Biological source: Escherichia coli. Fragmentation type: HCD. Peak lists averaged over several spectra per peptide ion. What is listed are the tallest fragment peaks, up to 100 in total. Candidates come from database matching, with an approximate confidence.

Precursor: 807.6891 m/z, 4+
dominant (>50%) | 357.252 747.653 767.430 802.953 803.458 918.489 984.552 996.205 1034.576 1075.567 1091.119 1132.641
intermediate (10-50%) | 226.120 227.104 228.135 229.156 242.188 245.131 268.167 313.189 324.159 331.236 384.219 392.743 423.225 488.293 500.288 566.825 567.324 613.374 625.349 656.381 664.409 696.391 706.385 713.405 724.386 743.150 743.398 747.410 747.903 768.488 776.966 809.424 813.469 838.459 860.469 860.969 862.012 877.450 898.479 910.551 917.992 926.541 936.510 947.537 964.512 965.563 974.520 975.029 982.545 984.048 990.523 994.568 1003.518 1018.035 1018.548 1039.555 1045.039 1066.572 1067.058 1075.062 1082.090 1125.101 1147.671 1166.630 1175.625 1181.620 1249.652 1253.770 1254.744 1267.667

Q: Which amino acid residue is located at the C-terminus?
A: Lysine (K).

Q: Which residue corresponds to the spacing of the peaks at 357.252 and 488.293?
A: With a residue mass of 131.040, methionine (M) matches the gap of 131.041.

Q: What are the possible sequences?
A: KIPPEVLTSLN[Deamidated]SIDDPARLADTIAAHMPLK
Confidence: very high

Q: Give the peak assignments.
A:
242.19,b2
313.19,y5^2
324.16,int(PPE)
357.25,y3
384.22,y7^2
423.23,int(PPEV)
488.29,y4
625.35,y5
664.41,b6
696.39,y6
767.43,y7
802.95,y15^2
803.46,precursor-NH3^4
860.47,y16^2
860.97,b16^2
917.99,y17^2
918.49,y17^2+i
947.54,b9-H2O
964.51,y9-NH3
965.56,b9
974.52,b18^2
975.03,b18^2+i
996.21,y28^3
1018.04,y19^2
1018.55,y19^2+i
1066.57,b20^2
1067.06,y20-NH3^2
1075.57,y20^2
1166.63,y22-H2O^2
1175.63,y22^2

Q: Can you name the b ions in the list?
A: b2, b6, b9, b16, b18 and b20.